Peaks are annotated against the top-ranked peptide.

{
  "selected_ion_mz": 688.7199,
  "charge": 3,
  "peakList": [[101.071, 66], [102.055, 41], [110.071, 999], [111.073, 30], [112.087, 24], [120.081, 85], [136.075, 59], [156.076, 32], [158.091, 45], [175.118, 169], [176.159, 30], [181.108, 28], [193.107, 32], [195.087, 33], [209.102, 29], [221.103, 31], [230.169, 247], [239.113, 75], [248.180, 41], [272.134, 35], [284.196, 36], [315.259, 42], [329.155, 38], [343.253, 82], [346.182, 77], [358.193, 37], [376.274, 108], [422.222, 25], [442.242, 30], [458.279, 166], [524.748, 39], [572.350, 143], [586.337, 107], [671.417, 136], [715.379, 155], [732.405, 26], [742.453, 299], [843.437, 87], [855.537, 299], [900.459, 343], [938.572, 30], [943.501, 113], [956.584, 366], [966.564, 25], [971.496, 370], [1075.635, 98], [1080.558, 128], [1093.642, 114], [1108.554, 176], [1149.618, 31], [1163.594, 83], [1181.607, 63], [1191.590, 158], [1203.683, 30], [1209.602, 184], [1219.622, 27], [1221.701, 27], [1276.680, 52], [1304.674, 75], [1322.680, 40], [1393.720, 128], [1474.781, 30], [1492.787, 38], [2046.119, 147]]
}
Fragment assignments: 101.07 [imm. Q] | 102.06 [imm. E] | 110.07 [imm. H] | 111.07 [imm. H+i] | 112.09 [imm. R-NH3] | 158.09 [y1-NH3] | 175.12 [y1] | 181.11 [internal AH-CO] | 209.10 [internal AH] | 221.10 [internal HT-H2O] | 230.17 [cleaved tag] | 239.11 [internal HT] | 272.13 [y2-NH3] | 284.20 [internal LAV] | 315.26 [a1] | 329.16 [y3-NH3] | 343.25 [b1] | 346.18 [y3] | 442.24 [y4-NH3] | 458.28 [b2] | 572.35 [y5] | 586.34 [b3] | 671.42 [y6] | 715.38 [b4] | 742.45 [y7] | 843.44 [b5] | 855.54 [y8] | 900.46 [b6] | 938.57 [y9-H2O] | 943.50 [a7] | 956.58 [y9] | 971.50 [b7] | 1075.64 [y10-H2O] | 1080.56 [a8] | 1093.64 [y10] | 1108.55 [b8] | 1181.61 [a9] | 1191.59 [b9-H2O] | 1203.68 [y12-H2O] | 1209.60 [b9] | 1221.70 [y12] | 1304.67 [b10-H2O] | 1322.68 [b10] | 1393.72 [b11] | 1474.78 [b12-H2O] | 1492.79 [b12]
Proposed peptide: [+229.1629]-IDQEQGAHTLAVLLGNR
Probability correct: 99%
Explained intensity: 87%; Backbone bonds with an ion: 14 of 16; Protein: UbiA prenyltransferase domain-containing protein 1 homolog (NEMVEDRAFT_v1g245571, A7SJ00); Protein positions: 201-217; Observed mass: 2063.138 Da

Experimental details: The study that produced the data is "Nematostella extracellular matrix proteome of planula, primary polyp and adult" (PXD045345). The sample was obtained from Nematostella vectensis. Recorded for this sample: material: decellularized mesoglea (extracellular matrix). enzyme=trypsin. Spectra were acquired on Q Exactive.